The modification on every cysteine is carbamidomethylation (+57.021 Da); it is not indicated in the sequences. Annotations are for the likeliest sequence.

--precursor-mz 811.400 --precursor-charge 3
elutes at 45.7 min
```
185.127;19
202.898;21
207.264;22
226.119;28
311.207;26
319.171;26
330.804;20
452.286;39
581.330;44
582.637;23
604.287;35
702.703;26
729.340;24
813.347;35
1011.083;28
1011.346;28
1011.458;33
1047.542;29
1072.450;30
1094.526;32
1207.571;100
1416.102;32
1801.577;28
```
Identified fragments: 319.171 = y3 +GSR, 1207.571 = y11, 604.287 = y11++, 813.347 = b7, 1094.526 = b10-H2O
Leading candidate: DANIHDFIVSLPEGYNTNIGSR (tentative)
Neutral mass: 2431.178 Da

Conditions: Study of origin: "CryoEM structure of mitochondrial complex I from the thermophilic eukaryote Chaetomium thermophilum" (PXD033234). The sample was obtained from Thermochaetoides thermophila. Sample details: material: purified mitochondrial complex I. Digested with trypsin. Fragment spectra were generated by HCD and measured on Orbitrap Fusion Lumos.